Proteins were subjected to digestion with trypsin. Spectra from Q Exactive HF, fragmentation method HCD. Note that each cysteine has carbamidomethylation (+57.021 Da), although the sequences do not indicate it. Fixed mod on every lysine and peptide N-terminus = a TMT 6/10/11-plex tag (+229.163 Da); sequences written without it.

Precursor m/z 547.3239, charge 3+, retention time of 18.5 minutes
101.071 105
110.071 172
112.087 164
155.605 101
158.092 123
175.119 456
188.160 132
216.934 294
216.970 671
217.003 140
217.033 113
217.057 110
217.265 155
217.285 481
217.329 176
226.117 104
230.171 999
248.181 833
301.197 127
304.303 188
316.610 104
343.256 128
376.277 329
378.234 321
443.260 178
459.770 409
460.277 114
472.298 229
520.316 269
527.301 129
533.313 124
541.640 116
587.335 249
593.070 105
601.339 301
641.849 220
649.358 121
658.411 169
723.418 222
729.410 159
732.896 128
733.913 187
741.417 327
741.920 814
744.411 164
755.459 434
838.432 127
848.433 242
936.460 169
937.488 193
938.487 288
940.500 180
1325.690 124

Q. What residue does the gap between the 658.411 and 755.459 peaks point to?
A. Subtraction gives 97.048, which matches the residue mass of proline (P) (97.053).

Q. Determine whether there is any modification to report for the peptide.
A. No.

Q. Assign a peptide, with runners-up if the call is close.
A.
* LEEQRPGPQK (almost certain, 99%)

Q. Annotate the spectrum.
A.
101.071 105 imm Q
110.071 172 unknown
112.087 164 imm R-NH3
155.605 101 unknown
158.092 123 unknown
175.119 456 unknown
188.160 132 unknown
216.934 294 unknown
216.970 671 unknown
217.003 140 unknown
217.033 113 unknown
217.057 110 unknown
217.265 155 unknown
217.285 481 unknown
217.329 176 unknown
226.117 104 unknown
230.171 999 cleaved tag
248.181 833 unknown
301.197 127 y3++
304.303 188 unknown
316.610 104 unknown
343.256 128 b1
376.277 329 y1
378.234 321 y5++
443.260 178 b5++
459.770 409 unknown
460.277 114 unknown
472.298 229 b2
520.316 269 y7++
527.301 129 unknown
533.313 124 unknown
541.640 116 precursor-NH3+++
587.335 249 unknown
593.070 105 unknown
601.339 301 b3
641.849 220 unknown
649.358 121 y9++
658.411 169 y4
723.418 222 unknown
729.410 159 b4
732.896 128 unknown
733.913 187 unknown
741.417 327 unknown
741.920 814 unknown
744.411 164 unknown
755.459 434 y5
838.432 127 unknown
848.433 242 unknown
936.460 169 unknown
937.488 193 unknown
938.487 288 unknown
940.500 180 unknown
1325.690 124 unknown

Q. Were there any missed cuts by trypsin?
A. Missed cleavages: none.